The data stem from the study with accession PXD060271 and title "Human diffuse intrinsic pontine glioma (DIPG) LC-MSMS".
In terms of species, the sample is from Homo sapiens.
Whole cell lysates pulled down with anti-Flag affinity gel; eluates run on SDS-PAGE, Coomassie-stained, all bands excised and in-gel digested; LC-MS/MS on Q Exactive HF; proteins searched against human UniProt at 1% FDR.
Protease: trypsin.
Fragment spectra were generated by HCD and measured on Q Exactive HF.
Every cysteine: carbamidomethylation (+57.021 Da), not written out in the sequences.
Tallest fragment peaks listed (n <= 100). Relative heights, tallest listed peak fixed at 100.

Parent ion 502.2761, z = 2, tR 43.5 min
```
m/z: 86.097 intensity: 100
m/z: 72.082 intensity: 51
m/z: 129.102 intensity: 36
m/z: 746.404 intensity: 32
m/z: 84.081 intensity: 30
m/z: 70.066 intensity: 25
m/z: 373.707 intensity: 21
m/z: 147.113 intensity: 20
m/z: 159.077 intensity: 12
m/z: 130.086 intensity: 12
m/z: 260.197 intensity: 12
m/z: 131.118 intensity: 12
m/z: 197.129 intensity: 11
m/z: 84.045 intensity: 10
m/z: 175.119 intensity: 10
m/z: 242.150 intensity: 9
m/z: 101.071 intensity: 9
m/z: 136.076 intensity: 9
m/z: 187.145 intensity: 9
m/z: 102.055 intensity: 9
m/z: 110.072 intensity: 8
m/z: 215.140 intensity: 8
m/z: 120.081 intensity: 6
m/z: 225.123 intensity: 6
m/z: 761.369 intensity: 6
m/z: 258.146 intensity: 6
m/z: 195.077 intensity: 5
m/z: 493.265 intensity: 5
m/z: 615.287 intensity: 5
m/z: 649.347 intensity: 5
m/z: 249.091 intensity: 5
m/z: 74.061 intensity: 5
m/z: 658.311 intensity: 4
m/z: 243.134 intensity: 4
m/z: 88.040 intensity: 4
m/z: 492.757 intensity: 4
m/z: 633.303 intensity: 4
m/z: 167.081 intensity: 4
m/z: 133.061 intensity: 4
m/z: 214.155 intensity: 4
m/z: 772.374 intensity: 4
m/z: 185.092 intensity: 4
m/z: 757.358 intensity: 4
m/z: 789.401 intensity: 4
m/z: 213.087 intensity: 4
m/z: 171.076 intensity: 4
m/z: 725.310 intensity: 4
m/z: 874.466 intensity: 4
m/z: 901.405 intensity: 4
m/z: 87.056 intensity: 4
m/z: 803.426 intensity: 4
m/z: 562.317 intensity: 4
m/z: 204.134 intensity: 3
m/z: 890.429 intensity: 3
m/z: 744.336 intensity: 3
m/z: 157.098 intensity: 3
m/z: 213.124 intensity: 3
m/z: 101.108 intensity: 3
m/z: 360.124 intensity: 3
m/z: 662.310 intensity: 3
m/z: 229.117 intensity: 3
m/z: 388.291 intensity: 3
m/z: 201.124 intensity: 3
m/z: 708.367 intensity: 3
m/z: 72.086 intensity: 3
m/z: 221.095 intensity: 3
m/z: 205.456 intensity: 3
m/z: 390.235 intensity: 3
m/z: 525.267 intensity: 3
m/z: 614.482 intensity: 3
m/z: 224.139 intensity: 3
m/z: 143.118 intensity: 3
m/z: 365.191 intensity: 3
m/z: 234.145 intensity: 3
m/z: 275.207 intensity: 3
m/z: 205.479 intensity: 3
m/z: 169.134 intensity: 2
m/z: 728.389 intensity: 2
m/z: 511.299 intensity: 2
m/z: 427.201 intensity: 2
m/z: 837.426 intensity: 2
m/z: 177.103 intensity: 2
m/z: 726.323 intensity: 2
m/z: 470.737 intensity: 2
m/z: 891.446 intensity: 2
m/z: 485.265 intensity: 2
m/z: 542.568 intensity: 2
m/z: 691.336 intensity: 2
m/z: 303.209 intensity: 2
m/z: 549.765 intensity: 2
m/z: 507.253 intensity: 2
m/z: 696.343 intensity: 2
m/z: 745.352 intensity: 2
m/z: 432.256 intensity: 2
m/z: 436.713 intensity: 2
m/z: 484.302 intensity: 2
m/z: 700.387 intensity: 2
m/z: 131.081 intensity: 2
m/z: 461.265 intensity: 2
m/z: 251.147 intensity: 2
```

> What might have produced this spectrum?
TGVPSTASVGK (confidence 0.99)

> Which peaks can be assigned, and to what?
imm(P): 70.066
imm(V): 72.082
a1: 74.061
imm(K-NH3): 84.081
imm(K): 101.108
y1-H2O: 129.102
y1-NH3: 130.086
a2: 131.081
y1: 147.113
b2: 159.077
y2: 204.134
b3: 258.146
y3: 303.209
y8-NH3++: 365.191
y8++: 373.707
y4: 390.235
y5: 461.265
p-H2O++: 493.265
b6-H2O: 525.267
y6: 562.317
y7: 649.347
y8-H2O: 728.389
y8: 746.404